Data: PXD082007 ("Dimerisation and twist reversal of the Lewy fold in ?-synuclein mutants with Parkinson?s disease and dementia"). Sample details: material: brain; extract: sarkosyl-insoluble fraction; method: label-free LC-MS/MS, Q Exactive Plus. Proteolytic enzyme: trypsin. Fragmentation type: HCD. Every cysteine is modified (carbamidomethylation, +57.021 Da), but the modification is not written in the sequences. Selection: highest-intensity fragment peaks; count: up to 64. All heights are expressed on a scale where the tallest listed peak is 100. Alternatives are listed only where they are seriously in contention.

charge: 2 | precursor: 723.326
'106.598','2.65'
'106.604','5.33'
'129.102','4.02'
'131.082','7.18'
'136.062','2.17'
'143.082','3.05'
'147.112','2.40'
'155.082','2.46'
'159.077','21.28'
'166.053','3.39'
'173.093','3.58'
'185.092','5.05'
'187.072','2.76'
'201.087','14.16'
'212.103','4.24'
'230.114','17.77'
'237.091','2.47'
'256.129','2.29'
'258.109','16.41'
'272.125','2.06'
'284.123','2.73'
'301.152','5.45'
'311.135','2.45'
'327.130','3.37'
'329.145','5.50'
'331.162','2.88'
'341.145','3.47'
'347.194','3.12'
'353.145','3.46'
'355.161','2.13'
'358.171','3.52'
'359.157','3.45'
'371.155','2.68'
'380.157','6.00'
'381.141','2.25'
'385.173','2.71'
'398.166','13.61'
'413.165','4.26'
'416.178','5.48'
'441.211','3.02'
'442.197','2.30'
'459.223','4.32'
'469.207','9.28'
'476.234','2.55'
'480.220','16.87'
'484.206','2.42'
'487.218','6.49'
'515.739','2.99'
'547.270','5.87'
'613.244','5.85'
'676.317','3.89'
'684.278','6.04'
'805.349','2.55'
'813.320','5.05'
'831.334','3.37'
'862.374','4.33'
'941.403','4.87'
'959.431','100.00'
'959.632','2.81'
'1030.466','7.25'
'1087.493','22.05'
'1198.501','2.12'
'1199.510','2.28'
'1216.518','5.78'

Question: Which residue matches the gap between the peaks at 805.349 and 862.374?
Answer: The gap amounts to 57.025; the matching residue is glycine (G) at residue mass 57.021.

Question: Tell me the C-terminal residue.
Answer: Lysine, K.

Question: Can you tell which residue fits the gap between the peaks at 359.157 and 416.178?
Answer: Subtraction gives 57.021, which matches the residue mass of glycine (G) (57.021).

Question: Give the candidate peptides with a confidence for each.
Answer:
#1 SAAEGAPGEEAEAEK	near certain, 99%

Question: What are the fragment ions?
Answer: y1-H2O at 129.102, a2 at 131.082, int. AA at 143.082, y1 at 147.112, int. PG at 155.082, b2 at 159.077, int. AE-CO at 173.093, int. EG at 187.072, int. AE at 201.087, b3-H2O at 212.103, b3 at 230.114, int. AEG at 258.109, int. AAE at 272.125, int. PGE at 284.123, int. AAEG at 329.145, a4 at 331.162, b4-H2O at 341.145, y3 at 347.194, int. EGAP at 355.161, b4 at 359.157, b5-H2O at 398.166, int. PGEE at 413.165, b5 at 416.178, a6 at 459.223, b6-H2O at 469.207, y4 at 476.234, y9^2 at 480.220, int. PGEEA at 484.206, b6 at 487.218, y10^2 at 515.739, y5 at 547.270, int. PGEEAE at 613.244, y6 at 676.317, y7 at 805.349, y8 at 862.374, y9 at 959.431, y10 at 1030.466, y11 at 1087.493, y12-NH3 at 1199.510, y12 at 1216.518

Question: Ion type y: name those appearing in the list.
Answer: y1, y3, y4, y5, y6, y7, y8, y9, y10, y11 and y12.

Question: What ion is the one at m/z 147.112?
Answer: At m/z 147.112: y1, corresponding to the last residue (K), charge 1+.

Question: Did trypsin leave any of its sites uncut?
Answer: Count: 0.

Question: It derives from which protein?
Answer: Amphiphysin (AMPH, P49418), residues 482 to 496.